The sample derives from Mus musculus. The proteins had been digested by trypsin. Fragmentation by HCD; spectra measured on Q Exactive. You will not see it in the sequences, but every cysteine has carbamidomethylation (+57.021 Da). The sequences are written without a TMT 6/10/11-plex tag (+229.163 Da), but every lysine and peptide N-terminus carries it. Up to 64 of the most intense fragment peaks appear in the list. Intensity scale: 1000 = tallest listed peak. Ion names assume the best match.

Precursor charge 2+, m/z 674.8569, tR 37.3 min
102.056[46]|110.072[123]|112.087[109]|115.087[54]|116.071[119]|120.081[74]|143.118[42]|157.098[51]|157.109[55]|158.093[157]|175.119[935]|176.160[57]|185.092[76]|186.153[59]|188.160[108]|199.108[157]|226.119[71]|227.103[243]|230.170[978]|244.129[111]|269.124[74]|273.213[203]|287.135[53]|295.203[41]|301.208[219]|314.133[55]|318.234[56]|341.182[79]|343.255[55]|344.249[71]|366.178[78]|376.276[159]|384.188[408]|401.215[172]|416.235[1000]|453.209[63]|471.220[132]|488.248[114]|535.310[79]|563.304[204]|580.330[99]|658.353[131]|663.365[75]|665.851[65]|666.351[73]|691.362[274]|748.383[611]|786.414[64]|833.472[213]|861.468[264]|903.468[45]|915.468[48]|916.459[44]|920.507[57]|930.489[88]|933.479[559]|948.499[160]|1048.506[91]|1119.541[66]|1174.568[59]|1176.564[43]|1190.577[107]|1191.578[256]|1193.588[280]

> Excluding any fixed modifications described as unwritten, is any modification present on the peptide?
No.

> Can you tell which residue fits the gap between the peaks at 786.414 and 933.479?
A difference of 147.065 is observed; it matches phenylalanine (F), residue mass 147.068.

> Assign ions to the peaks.
y1 +R (175.119), y3 +PE (401.215), y4 +S (488.248), y6 +GI (658.353), y7 +Q (786.414), y8 +F (933.479), y9 +D (1048.506), b1 +A (301.208), b2 +D (416.235), b3 +F (563.304), b4 +Q (691.362), b5 +G (748.383), b6 +I (861.468), b7 +S (948.499), y1-H2O (157.109), y1-NH3 (158.093), y2-NH3 (287.135), y3-NH3 (384.188), y4-NH3 (471.220), y8-H2O (915.468), y8-NH3 (916.459), b7-H2O (930.489), a1 (273.213), a3 (535.310), a4 (663.365), a6 (833.472), a7 (920.507), parent-H2O++ (665.851), SP-CO internal (157.098), SP internal (185.092), PE-CO internal (199.108), PE internal (227.103), SPE internal (314.133), E immonium (102.056), R-NH3 immonium (112.087), F immonium (120.081), intact tag (230.170), parent-H2O++ 13C (666.351)

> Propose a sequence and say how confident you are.
ADFQGISPER - high, 99%